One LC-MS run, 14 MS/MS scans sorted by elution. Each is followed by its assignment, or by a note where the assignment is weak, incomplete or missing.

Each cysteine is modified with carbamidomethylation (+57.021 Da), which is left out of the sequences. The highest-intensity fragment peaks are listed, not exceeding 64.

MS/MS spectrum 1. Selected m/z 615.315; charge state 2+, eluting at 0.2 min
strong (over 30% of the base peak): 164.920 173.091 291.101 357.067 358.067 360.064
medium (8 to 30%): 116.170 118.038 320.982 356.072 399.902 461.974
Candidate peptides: none found

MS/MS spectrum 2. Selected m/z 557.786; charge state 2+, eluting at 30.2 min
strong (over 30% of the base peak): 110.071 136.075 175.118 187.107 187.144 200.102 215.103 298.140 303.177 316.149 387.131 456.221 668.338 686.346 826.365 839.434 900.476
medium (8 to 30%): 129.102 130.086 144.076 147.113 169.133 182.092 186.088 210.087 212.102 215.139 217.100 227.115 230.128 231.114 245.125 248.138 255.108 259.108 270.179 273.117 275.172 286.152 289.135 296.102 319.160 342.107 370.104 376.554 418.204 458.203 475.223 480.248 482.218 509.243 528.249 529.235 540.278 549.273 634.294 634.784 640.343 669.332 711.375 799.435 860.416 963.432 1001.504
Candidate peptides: no confident match

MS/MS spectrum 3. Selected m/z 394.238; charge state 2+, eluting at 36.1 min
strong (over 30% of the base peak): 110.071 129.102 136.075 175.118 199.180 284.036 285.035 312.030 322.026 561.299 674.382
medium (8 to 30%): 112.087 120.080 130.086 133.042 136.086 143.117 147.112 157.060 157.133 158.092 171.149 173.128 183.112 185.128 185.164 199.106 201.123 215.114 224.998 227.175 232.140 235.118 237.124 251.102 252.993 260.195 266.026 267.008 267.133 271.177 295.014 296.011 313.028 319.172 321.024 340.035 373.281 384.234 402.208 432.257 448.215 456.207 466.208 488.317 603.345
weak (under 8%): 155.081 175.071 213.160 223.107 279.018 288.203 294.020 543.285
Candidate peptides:
1) LISELGR | 45%
2) ILLEGSR | 15%
More than one sequence is compatible with the scan.
Peak labels (top candidate):
112.087,immonium R-NH3
158.092,y1-NH3
175.118,y1
199.180,a2
215.114,y2-NH3
227.175,b2
232.140,y2
543.285,y5-H2O
561.299,y5
674.382,y6

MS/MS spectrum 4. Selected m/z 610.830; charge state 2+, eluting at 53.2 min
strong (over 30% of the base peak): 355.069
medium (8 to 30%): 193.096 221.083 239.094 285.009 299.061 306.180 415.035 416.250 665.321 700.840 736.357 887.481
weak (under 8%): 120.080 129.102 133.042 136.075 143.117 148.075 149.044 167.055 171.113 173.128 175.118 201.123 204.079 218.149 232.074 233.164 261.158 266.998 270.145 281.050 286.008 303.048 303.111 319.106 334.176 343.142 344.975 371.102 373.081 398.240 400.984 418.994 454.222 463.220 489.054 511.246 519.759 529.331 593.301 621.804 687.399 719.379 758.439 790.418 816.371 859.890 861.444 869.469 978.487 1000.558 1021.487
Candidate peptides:
1) LGYEAARWVR | 70%
Peak labels:
136.075,immonium Y
143.117,a2
171.113,b2
175.118,y1
306.180,a3
334.176,b3
463.220,b4
687.399,y5
758.439,y6
869.469,y7-H2O
887.481,y7

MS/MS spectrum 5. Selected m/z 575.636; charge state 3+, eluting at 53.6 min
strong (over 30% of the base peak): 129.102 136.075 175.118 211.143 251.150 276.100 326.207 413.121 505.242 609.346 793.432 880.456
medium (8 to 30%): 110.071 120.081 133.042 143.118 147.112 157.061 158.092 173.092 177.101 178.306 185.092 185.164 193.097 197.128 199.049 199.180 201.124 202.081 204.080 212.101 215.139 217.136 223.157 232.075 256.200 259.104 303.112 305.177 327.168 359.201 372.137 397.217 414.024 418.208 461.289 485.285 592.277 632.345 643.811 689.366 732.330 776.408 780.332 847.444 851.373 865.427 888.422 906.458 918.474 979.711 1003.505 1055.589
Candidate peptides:
1) SNGLTTASLSPSPSLHR | 80%
Peak labels:
110.071,immonium H
158.092,y1-NH3
175.118,y1
202.081,b2
259.104,b3
305.177,y5++
397.217,y7++
609.346,y5
776.408,y7-NH3
793.432,y7
880.456,y8

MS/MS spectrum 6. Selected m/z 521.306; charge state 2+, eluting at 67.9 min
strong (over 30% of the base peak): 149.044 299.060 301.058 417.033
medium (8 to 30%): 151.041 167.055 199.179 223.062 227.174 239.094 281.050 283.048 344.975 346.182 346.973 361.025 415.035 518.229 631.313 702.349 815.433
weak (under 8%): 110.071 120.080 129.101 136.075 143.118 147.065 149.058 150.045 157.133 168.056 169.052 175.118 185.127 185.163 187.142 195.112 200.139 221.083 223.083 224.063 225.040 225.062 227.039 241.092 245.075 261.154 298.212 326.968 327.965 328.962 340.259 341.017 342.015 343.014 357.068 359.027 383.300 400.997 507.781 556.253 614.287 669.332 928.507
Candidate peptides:
1) ILLALGDNRG | 95%
Explained intensity: 18% | Residues the ladder does not order: G6-D7, N8-G10
Peak labels:
199.179,a2
227.174,b2
340.259,b3
346.182,y3
518.229,y5
614.287,y6-NH3
631.313,y6
702.349,y7
815.433,y8
928.507,y9

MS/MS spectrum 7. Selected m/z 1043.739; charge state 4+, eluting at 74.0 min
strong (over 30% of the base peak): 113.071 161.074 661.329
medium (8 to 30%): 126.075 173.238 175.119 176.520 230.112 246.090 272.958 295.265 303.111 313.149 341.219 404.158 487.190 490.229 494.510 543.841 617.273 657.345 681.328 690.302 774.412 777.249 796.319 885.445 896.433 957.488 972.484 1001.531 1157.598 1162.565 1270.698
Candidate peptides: no confident match

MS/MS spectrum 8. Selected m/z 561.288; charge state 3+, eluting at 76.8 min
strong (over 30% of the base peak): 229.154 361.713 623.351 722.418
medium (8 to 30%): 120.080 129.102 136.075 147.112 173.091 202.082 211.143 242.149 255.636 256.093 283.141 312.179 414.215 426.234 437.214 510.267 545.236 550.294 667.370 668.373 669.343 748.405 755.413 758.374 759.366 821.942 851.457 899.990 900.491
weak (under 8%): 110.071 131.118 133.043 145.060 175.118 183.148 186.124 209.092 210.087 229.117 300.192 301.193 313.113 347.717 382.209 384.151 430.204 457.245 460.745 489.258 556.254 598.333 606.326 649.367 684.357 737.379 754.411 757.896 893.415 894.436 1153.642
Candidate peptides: no confident match

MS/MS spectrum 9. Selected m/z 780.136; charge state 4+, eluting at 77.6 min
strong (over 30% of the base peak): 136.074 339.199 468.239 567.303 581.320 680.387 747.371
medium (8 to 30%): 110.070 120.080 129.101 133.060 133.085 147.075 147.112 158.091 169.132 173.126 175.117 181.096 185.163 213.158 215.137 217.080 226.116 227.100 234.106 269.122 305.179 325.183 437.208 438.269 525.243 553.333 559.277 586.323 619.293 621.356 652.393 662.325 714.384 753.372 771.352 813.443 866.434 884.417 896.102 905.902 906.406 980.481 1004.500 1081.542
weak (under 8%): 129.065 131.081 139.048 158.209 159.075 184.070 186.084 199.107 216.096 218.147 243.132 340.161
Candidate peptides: not identified

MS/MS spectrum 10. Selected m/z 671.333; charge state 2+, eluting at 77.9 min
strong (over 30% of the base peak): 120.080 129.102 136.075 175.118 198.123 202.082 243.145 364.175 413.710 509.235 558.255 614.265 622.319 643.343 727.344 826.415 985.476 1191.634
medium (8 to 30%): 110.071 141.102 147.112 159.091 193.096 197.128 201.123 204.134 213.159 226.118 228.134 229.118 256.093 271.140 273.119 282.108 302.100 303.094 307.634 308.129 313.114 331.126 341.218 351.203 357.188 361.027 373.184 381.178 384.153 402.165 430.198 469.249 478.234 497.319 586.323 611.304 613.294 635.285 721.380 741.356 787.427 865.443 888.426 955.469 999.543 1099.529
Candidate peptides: unidentified

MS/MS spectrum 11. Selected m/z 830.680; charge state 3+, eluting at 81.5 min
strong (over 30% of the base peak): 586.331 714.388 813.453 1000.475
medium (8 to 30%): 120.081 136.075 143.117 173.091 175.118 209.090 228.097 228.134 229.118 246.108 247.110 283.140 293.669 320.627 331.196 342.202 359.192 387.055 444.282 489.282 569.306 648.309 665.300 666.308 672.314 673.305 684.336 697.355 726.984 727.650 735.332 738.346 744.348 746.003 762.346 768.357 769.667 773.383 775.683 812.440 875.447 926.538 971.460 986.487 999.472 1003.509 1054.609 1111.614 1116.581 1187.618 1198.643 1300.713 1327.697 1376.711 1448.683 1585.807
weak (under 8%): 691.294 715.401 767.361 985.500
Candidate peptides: unknown

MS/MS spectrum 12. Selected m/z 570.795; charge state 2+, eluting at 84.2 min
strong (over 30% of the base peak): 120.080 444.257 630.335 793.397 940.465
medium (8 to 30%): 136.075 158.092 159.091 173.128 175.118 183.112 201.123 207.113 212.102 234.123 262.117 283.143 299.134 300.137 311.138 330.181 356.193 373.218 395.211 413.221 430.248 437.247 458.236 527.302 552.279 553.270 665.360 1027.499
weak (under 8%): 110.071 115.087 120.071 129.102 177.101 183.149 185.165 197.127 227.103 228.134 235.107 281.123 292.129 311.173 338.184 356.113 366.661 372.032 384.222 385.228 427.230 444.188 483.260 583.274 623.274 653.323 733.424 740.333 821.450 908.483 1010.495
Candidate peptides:
1) ISFVSGSKCR | 75%
Peak labels:
120.080,immonium F
158.092,y1-NH3
173.128,a2
175.118,y1
183.112,b2-H2O
201.123,b2
330.181,b3-H2O
395.211,b8-NH3++
793.397,y7
940.465,y8
1027.499,y9

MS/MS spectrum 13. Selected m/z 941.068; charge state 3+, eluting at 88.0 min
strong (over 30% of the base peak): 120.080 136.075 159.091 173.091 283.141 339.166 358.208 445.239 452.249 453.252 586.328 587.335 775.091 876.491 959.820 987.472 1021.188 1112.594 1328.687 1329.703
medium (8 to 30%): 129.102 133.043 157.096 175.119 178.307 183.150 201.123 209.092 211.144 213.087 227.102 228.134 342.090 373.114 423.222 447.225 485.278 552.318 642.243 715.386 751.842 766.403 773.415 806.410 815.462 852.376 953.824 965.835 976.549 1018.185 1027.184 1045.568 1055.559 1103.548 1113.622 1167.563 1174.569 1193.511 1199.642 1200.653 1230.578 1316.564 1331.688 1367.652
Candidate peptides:
1) QDDAPDPIINACNGFYCDYFSPNK | 60%
Peak labels:
120.080,immonium F
129.102,y1-H2O
133.043,immonium C(cam)
136.075,immonium Y
342.090,b3-NH3
358.208,y3
445.239,y4
642.243,b6
852.376,b8
1193.511,y9

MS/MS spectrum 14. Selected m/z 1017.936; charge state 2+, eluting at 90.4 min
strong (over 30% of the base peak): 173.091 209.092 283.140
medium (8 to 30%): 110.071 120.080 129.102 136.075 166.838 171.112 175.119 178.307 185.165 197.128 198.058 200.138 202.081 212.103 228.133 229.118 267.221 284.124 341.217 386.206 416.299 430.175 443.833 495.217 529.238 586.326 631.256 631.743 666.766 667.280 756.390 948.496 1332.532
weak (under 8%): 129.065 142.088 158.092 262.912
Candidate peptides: unknown

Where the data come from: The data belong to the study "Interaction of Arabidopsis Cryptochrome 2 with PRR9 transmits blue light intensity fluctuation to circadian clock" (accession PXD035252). The material is from Arabidopsis thaliana. The sample: genotype: PRR9:PRR9-GFP transgenic; material: seedlings; treatment: blue light 40 µmol m-2 s-1; time: 5 h blue light from ZT0 (ZT5); medium: MS medium with 3% sucrose; extract: GFP-Trap immunoprecipitation of PRR9-GFP, on-bead trypsin digest. Protease used: trypsin. Spectra from Orbitrap Fusion Lumos, fragmentation method HCD.